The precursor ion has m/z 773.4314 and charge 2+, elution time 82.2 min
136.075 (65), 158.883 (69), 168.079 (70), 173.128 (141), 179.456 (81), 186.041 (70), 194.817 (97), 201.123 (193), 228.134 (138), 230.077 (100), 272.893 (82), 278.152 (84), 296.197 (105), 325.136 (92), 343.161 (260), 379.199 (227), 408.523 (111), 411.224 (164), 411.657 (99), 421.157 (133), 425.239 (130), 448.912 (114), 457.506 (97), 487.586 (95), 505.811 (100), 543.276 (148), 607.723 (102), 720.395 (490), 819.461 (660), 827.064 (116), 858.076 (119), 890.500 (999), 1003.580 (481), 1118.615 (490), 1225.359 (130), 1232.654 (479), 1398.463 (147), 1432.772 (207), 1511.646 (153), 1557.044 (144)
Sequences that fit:
1) LSLNDLAVLDLTMK - 99%
Modified residues: none | Formula: C68H120N16O22S | Theoretical neutral mass: 1544.8484 Da | Precursor mass error: -0.1 ppm | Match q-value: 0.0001 | Protein match: HTH-type transcriptional regulator SarX (sarX, Q99VV3) | Location: 29-42 | Protein's organism: Staphylococcus aureus | Measured neutral mass: 1544.848 Da | Order taken from the database: L9-L11, M13-K14
Peak annotations: 278.152 (y2), 379.199 (y3), 720.395 (y6), 819.461 (y7), 890.500 (y8), 1003.580 (y9), 1118.615 (y10), 1232.654 (y11), 1432.772 (y13), 201.123 (b2), 543.276 (b5), 296.197 (b3-H2O), 411.224 (b4-NH3), 173.128 (a2), 228.134 (LN internal), 230.077 (ND internal), 343.161 (LND internal)

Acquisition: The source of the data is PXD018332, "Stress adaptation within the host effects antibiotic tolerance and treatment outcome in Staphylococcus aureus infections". Sample origin: Staphylococcus aureus. Sample details: extract: insoluble protein fraction, trypsin digest. The peptides come from proteins digested with trypsin. Recorded on Q Exactive.